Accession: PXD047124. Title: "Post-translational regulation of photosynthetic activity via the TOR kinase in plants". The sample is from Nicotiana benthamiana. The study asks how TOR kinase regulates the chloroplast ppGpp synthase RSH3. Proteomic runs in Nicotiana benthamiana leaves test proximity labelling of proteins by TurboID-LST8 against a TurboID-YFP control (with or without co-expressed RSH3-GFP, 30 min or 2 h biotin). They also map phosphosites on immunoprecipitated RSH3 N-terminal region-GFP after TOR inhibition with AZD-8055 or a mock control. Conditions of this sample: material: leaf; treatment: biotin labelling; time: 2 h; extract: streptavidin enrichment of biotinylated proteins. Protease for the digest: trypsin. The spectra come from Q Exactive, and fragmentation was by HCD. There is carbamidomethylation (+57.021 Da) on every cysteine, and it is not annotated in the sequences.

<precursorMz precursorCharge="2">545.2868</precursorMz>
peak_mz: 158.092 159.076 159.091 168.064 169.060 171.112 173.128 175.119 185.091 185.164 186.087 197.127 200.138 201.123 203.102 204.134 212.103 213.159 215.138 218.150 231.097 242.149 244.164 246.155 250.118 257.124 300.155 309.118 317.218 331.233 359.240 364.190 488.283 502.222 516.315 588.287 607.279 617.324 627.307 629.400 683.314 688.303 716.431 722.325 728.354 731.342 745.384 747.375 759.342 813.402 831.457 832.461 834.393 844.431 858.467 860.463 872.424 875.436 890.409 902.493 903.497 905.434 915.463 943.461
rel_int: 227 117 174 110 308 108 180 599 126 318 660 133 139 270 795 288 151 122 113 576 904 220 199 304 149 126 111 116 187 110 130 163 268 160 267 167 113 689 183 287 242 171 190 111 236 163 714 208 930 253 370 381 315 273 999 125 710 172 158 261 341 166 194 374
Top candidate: RSEEWALAK
Confidence: 0.85
Chemical formula: C48H76N14O15; Monoisotopic mass: 1088.5615 Da; Error: -2.2 ppm; Intensity explained: 23%; Bond coverage: 5 of 8; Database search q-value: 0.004; Observed mass: 1088.559 Da
Assigned peaks:
159.09 imm. W
200.14 y2-H2O
201.12 y2-NH3
218.15 y2
331.23 y3
502.22 b4
688.30 b5
731.34 a6
759.34 b6
844.43 a7
872.42 b7
915.46 y8-H2O
943.46 b8
Likely co-fragmented peptide: TELQEEIAR (2+, m/z 544.78): y1 175.12, b2 231.10, y2 246.16, y3 359.24, y4 488.28, y5 617.32, y6 745.38, y7 858.47